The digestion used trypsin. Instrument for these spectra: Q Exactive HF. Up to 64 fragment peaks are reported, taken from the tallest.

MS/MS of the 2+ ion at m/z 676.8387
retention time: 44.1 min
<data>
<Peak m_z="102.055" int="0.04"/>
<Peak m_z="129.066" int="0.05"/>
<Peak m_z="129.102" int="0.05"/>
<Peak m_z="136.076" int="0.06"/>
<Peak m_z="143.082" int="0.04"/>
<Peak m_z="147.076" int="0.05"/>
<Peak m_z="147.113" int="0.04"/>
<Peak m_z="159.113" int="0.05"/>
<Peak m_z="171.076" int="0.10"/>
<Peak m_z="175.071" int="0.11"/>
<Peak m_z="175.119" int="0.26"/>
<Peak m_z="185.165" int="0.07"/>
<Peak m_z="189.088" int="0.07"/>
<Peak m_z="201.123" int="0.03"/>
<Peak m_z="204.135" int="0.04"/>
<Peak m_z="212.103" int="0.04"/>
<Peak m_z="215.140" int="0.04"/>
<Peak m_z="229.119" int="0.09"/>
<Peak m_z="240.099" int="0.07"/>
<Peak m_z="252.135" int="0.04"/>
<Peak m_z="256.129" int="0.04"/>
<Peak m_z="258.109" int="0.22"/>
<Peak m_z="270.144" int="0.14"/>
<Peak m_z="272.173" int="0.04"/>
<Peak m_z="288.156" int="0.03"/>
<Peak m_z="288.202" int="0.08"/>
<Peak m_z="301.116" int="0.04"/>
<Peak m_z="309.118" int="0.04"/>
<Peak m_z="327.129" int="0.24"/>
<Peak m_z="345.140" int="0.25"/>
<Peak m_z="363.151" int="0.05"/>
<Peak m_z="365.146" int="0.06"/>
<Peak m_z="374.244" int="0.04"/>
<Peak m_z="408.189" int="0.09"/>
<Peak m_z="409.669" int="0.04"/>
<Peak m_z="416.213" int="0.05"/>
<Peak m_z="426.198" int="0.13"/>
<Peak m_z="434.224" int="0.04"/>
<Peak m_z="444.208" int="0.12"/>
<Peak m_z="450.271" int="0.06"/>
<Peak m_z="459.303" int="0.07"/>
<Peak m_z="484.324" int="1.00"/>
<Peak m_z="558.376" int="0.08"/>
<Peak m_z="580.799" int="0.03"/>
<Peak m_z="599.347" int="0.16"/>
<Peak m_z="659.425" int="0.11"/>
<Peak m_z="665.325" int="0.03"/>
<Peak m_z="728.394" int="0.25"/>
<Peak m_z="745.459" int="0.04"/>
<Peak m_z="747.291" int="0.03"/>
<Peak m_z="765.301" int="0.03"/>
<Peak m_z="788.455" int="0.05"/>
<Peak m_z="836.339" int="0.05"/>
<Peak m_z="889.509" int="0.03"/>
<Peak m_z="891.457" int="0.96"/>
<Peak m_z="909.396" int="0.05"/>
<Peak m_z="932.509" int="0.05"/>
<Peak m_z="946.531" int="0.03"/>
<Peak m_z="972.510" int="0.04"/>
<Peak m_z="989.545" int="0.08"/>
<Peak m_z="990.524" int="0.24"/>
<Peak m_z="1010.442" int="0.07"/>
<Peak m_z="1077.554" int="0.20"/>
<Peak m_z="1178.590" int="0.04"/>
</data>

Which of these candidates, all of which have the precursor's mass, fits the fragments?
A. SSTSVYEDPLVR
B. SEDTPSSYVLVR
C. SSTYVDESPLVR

The answer is A, SSTSVYEDPLVR. The b and y ion matches total 9 for A, 1 for B and 5 for C.

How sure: very high, 99%
Labelled peaks: {"y1": 175.119, "y4": 484.324, "y5": 599.347, "y6": 728.394, "y7": 891.457, "y8": 990.524, "y9": 1077.554, "b2": 175.071, "b4": 363.151, "y8-H2O": 972.510, "y10-H2O++": 580.799, "b3-H2O": 258.109, "b4-H2O": 345.140, "b5-H2O": 444.208, "a2": 147.076, "ST-H2O internal": 171.076, "ST internal": 189.088, "TSV-H2O internal": 270.144, "TSV internal": 288.156, "Imm-E": 102.055, "Imm-Y": 136.076}